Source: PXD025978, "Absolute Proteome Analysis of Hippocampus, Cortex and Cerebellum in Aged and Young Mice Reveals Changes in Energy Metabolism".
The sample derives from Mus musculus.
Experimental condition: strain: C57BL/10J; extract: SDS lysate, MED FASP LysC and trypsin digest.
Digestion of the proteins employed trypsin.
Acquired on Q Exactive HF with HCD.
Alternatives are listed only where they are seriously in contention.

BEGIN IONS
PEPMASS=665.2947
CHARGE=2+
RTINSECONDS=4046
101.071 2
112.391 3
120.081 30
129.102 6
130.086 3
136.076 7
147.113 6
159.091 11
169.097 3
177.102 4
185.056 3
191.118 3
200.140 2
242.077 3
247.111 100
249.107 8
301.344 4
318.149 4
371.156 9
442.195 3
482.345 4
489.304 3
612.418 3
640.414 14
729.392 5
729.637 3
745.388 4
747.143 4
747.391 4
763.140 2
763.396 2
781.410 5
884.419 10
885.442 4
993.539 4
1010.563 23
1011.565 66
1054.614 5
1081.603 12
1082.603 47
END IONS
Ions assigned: imm(Q) at 101.071, y1-H2O at 129.102, y1-NH3 at 130.086, imm(Y) at 136.076, y1 at 147.113, imm(W) at 159.091, b2-H2O at 185.056, b3-H2O at 242.077, y4 at 489.304, y6-H2O at 763.396, y6 at 781.410, y7 at 884.419
First choice: DSGWCYEIQTK, fairly high
Modified residues: none; Monoisotopic mass: 1328.5707 Da; Mass error: +3.1 ppm; Share of listed intensity explained: 14%; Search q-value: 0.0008; Neutral mass: 1328.575 Da